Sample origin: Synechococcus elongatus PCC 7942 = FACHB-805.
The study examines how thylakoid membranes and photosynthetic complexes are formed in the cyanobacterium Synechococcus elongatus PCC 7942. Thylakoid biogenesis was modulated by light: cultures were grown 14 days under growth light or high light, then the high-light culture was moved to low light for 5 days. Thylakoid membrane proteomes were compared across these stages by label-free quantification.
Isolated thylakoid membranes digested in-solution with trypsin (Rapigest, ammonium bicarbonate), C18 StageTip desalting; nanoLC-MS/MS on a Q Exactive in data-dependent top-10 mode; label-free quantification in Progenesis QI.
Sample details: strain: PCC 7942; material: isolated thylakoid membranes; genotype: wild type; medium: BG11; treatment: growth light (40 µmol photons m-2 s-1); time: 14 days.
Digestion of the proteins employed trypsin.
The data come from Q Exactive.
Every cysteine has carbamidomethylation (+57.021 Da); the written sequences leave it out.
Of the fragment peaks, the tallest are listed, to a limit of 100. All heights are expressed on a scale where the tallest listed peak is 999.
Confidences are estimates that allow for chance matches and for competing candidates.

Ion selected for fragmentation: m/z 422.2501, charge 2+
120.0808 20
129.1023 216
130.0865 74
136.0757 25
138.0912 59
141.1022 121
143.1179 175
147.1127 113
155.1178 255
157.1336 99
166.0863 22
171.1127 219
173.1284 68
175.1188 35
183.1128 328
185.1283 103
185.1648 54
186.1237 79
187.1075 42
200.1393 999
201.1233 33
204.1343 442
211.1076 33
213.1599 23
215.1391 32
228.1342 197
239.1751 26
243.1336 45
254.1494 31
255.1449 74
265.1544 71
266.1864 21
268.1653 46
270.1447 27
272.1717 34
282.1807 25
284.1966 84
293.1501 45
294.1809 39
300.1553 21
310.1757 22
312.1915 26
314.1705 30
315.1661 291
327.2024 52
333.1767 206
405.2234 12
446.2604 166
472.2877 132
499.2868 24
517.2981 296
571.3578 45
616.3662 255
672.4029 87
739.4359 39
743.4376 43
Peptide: NLVALEGK
Conf.: 99%
Modified residues: none | Formula: C37H66N10O12 | Monoisotopic mass: 842.4862 Da | Cleavages seen: 6 of 7 | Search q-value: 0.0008 | From protein: Membrane-associated 30 kD protein-like (Synpcc7942_0794, Q31Q43) | Position in protein: 121-128 | Species: Synechococcus elongatus | Neutral mass: 842.486 Da | Order not shown by the fragments: N1-L2
Peak annotations: 200.1393 a2, 204.1343 y2, 517.2981 y5, 315.1661 y3-H2O, 616.3662 y6, 129.1023 y1-H2O, 333.1767 y3, 228.1342 b2, 446.2604 y4, 147.1127 y1, 185.1283 AL internal, 157.1336 AL-CO internal, 284.1966 LVA internal, 186.1237 y2-H2O, 130.0865 y1-NH3, 185.1648 LV-CO internal, 327.2024 b3, 243.1336 LE internal, 187.1075 y2-NH3, 211.1076 b2-NH3, 215.1391 LE-CO internal, 314.1705 ALE internal, 499.2868 y5-H2O, 213.1599 LV internal, 310.1757 b3-NH3, 300.1553 LEG internal
Looks chimeric with: VATVSLPR [z=2] - 171.1127 b2, 175.1188 y1, 272.1717 y2, 472.2877 y4, 571.3578 y5, 672.4029 y6, 743.4376 y7